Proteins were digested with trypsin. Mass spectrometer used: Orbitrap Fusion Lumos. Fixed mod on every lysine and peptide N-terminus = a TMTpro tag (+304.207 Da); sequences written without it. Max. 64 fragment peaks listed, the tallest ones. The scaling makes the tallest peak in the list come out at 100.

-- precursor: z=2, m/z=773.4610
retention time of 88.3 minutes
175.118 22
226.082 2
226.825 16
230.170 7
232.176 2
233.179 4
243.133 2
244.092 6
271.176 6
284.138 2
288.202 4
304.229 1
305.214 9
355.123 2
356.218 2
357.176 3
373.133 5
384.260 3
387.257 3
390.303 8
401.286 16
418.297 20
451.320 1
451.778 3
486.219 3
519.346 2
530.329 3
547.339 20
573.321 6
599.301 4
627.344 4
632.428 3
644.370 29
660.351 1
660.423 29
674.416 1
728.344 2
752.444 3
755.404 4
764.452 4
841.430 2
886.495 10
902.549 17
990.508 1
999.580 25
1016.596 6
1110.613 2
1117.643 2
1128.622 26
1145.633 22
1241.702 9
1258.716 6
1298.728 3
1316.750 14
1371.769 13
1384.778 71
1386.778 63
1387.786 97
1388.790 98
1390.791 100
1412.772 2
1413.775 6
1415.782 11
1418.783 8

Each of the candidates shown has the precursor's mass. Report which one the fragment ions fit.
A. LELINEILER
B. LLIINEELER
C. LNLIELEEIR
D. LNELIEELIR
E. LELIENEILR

It is E, LELIENEILR. b and y ion matches: 9 for A, 3 for B, 5 for C, 9 for D and 15 for E.

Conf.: 0.99
Assigned peaks: 175.12 -> y(1), 271.18 -> y(2)-NH3, 288.20 -> y(2), 305.21 -> tag ion, 355.12 -> ENE-H2O internal, 356.22 -> ELI internal, 357.18 -> IEN internal, 373.13 -> ENE internal, 384.26 -> y(3)-NH3, 390.30 -> a(1), 401.29 -> y(3), 418.30 -> b(1), 486.22 -> IENE internal, 519.35 -> a(2), 530.33 -> y(4), 547.34 -> b(2), 627.34 -> y(5)-NH3, 632.43 -> a(3), 644.37 -> y(5), 660.42 -> b(3), 755.40 -> y(6)-H2O, 764.45 -> precursor-H2O++, 886.50 -> y(7), 902.55 -> b(5), 999.58 -> y(8), 1016.60 -> b(6), 1110.61 -> y(9)-H2O, 1117.64 -> a(7), 1128.62 -> y(9), 1145.63 -> b(7), 1241.70 -> b(8)-NH3, 1258.72 -> b(8)